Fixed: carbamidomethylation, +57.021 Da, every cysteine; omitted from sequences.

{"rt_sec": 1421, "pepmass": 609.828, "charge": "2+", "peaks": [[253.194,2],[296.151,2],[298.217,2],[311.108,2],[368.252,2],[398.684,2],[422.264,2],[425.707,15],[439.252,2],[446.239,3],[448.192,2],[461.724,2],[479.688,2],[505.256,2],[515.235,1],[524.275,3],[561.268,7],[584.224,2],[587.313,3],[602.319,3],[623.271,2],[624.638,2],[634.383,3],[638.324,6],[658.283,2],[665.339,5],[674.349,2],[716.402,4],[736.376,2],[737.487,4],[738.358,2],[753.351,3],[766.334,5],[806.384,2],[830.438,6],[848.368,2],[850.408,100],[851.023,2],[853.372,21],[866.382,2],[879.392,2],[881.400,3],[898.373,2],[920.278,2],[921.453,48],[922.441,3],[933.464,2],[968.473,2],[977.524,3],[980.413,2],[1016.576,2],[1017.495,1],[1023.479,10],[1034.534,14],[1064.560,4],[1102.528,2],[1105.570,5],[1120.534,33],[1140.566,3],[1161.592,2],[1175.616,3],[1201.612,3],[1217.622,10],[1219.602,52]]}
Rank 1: IAIAPDNTFTR, firm, 99%
Chemical formula: C54H87N15O17 | Calculated monoisotopic mass: 1217.6404 Da | Matched intensity: 44% | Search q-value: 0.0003 | Observed mass: 1217.641 Da
Ions assigned: {"850.408": "y7", "921.453": "y8", "425.707": "y7 2+", "1034.534": "y9", "638.324": "y5", "1105.570": "y10", "753.351": "y6", "524.275": "y4", "298.217": "b3", "1017.495": "y9-NH3"}

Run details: Sample: Phytophthora nicotianae. Proteolysis: trypsin. Instrument used: timsTOF Pro.